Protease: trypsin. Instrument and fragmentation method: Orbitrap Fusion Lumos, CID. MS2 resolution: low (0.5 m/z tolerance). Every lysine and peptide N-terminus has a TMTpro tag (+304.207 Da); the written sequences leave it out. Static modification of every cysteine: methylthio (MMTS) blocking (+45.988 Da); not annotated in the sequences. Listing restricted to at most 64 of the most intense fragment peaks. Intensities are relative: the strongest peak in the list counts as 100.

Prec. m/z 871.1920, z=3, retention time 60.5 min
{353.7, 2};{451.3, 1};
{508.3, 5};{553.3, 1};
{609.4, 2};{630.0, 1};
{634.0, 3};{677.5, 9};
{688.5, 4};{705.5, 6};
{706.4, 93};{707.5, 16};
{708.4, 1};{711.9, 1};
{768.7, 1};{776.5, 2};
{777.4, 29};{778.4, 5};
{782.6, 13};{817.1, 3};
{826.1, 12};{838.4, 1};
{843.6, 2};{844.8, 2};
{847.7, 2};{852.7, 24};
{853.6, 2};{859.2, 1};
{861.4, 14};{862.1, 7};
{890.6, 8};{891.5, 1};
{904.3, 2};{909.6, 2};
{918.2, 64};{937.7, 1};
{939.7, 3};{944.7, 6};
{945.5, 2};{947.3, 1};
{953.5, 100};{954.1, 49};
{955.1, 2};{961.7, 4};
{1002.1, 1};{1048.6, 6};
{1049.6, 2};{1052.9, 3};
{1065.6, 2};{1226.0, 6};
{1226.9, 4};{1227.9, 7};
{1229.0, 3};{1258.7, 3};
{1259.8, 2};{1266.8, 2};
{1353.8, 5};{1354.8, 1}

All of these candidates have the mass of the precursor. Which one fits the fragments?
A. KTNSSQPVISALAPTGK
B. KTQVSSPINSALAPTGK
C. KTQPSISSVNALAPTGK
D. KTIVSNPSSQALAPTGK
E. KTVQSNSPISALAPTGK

Answer E: KTVQSNSPISALAPTGK. Series b and y, matched ions: 18 for A, 19 for B, 17 for C, 16 for D and 25 for E.

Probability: 99%
What each peak is:
  508.3 y2+
  609.4 y3+
  706.4 y4+
  777.4 y5+
  890.6 y6+
  961.7 y7+
  1048.6 y8+
  1258.7 y10+
  937.7 b3+
  1266.8 b6+
  634.0 b6++
  1353.8 b7+
  677.5 b7++
  782.6 b9++
  826.1 b10++
  861.4 b11++
  918.2 b12++
  953.5 b13++
  688.5 y4-H2O+
  817.1 b10-H2O++
  852.7 b11-H2O++
  707.5 y4+ M+1
  778.4 y5+ M+1
  891.5 y6+ M+1
  1049.6 y8+ M+1
  1259.8 y10+ M+1
  1354.8 b7+ M+1